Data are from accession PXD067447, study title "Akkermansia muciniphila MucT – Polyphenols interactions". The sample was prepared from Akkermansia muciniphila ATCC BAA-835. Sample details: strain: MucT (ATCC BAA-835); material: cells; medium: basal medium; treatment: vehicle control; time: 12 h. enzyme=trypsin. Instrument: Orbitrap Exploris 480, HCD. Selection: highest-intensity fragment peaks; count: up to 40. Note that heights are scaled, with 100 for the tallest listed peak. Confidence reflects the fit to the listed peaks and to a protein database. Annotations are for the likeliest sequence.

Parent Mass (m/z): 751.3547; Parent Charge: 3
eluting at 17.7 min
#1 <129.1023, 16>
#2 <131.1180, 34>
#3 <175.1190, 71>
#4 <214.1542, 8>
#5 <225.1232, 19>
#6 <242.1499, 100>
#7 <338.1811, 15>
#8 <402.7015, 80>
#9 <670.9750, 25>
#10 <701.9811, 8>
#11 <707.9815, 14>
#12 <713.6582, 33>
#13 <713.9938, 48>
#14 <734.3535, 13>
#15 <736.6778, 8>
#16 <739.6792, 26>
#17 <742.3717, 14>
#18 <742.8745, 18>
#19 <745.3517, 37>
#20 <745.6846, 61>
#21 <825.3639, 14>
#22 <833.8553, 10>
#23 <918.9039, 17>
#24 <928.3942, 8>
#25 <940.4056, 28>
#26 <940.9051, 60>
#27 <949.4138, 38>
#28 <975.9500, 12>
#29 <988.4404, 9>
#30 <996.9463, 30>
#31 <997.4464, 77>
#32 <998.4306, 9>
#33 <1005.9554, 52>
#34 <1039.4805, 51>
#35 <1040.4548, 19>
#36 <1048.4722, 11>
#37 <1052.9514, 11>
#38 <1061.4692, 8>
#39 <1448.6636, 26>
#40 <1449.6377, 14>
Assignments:
| m/z | ion |
|---|---|
| 175.1190 | y1 |
| 338.1811 | y5²⁺ |
| 402.7015 | y6²⁺ |
| 949.4138 | y16²⁺ |
| 1005.9554 | y17²⁺ |
| 670.9750 | y17³⁺ |
| 713.6582 | y18³⁺ |
| 242.1499 | b2 |
| 1448.6636 | b13 |
| 1039.4805 | b18²⁺ |
| 1048.4722 | y8-H2O |
| 825.3639 | y14-NH3²⁺ |
| 940.4056 | y16-H2O²⁺ |
| 940.9051 | y16-NH3²⁺ |
| 996.9463 | y17-H2O²⁺ |
| 997.4464 | y17-NH3²⁺ |
| 1061.4692 | y18-NH3²⁺ |
| 225.1232 | b2-NH3 |
| 214.1542 | a2 |
| 745.3517 | precursor-H2O³⁺ |
| 745.6846 | precursor-NH3³⁺ |
| 713.9938 | y18³⁺ 13C |
Sequence: LQIGC(pam)GNERGSFDEQTRDR
Estimated confidence: 35%
Observed mass: 2251.042 Da